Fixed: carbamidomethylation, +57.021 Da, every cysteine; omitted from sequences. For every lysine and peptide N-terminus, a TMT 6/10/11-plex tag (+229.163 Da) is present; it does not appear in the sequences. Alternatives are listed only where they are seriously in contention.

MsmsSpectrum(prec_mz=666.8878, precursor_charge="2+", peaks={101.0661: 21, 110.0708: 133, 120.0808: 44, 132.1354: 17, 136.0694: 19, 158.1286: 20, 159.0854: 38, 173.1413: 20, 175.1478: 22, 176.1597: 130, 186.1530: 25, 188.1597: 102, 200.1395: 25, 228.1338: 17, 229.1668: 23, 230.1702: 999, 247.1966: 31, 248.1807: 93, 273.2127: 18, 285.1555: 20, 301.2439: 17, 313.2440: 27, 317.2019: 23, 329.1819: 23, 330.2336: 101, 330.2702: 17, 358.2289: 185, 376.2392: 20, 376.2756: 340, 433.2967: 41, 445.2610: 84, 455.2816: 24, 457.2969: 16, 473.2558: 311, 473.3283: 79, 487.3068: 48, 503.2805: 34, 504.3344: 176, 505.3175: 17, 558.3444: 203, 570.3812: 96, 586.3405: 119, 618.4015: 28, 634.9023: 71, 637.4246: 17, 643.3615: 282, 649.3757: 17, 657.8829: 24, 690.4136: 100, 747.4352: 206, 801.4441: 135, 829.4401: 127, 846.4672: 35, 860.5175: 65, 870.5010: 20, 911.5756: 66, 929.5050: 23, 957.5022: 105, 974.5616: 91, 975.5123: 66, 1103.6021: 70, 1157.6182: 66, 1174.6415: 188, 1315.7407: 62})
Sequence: ENLGWQK (confidence 99%)
Formula: C55[13C]8H99N13[15N]2O16
Theoretical neutral mass: 1331.7603 Da
Intensity explained: 62%
Bond coverage: 6 of 6
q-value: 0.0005
Species: Homo sapiens
Observed mass: 1331.761 Da
Stretches of unproven order: none
Labelled peaks: 376.2756: y1 +K | 504.3344: y2 +Q | 690.4136: y3 +W | 747.4352: y4 +G | 860.5175: y5 +L | 974.5616: y6 +N | 473.2558: b2 +EN | 586.3405: b3 +L | 643.3615: b4 +G | 829.4401: b5 +W | 957.5022: b6 +Q | 487.3068: y2-NH3 | 445.2610: a2 | 558.3444: a3 | 801.4441: a5 | 929.5050: a6 | 657.8829: p-H2O^2 | 200.1395: NL-CO internal | 228.1338: NL internal | 285.1555: NLG internal | 230.1702: intact tag

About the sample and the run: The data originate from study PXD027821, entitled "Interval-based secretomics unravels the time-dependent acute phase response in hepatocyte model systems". Taxonomy: Homo sapiens. Sample conditions: material: secretome (cell culture supernatant). Digestion protease: trypsin. These spectra were measured on Q Exactive.